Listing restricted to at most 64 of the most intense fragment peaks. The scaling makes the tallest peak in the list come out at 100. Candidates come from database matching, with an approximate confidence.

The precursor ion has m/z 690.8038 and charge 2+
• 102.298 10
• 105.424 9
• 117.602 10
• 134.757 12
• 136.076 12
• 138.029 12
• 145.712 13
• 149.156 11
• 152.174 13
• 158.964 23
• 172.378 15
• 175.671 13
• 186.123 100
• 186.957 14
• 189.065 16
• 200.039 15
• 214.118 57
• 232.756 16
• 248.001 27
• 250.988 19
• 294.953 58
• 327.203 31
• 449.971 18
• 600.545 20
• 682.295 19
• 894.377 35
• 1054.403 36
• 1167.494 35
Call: NVLC[Carbamidomethyl]SSC[Carbamidomethyl]NGQGGK (probable, 90%)
Mass error: +0.6 ppm; Explained intensity: 47%; Bond coverage: 3 of 12; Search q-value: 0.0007; Observed mass: 1379.593 Da; Order taken from the database: N1-V2, S5-K13
Peak labels: 186.123 [a2]; 214.118 [b2]; 1054.403 [y10]; 894.377 [y9]; 1167.494 [y11]; 327.203 [b3]; 682.295 [precursor-NH3 2+]

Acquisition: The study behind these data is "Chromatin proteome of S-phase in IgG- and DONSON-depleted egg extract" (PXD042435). Source organism: Xenopus laevis. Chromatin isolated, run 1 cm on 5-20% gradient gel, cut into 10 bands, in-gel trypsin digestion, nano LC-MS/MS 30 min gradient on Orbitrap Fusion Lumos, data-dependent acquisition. Recorded for this sample: material: egg extract replicating chromatin; fraction: band 09. Proteins were subjected to digestion with trypsin. Instrument = Orbitrap Fusion Lumos.